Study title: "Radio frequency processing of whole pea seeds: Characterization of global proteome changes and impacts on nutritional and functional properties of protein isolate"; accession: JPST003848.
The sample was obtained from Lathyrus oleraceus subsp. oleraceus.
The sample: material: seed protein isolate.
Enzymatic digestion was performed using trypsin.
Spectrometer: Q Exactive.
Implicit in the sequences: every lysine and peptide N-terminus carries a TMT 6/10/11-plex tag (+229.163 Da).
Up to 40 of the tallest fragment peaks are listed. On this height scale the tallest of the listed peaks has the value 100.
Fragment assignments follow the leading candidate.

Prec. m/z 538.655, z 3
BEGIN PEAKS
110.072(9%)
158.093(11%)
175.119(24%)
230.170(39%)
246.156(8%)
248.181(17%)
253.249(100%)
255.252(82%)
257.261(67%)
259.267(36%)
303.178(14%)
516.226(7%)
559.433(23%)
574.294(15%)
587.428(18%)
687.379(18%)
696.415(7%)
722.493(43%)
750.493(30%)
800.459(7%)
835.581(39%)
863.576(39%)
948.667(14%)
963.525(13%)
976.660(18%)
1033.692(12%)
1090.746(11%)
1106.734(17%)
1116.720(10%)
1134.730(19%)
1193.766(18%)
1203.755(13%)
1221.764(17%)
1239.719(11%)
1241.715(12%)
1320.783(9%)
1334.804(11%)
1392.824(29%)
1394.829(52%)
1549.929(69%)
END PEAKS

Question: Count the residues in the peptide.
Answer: 10 residues long.

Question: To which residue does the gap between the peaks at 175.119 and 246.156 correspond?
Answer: A gap of 71.037 fits alanine (A), residue mass 71.037.

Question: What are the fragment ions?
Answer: 175.12: y1; 246.16: y2; 587.43: b1; 750.49: b2; 863.58: b3; 976.66: b4; 1134.73: b6; 1221.76: b7; 158.09: y1-NH3; 574.29: y6-CH4SO; 687.38: y7-CH4SO; 800.46: y8-CH4SO; 963.53: y9-CH4SO; 1116.72: b6-H2O; 1203.76: b7-H2O; 559.43: a1; 722.49: a2; 835.58: a3; 948.67: a4; 1106.73: a6; 1193.77: a7; 230.17: intact tag

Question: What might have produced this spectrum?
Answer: KYLLGTSM(ox)AR
Confidence in the match: 0.99
Next best: nothing close

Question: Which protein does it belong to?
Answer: argininosuccinate synthase (KIW84_042023, A0A9D4XBQ5, Pisum sativum), residues 164 to 173; the same sequence is also encoded elsewhere (other genes: 2).

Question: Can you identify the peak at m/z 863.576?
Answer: m/z 863.576, ion b3, the first 3 residues (KYL), charge 1+.

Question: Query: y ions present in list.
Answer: y1 and y2.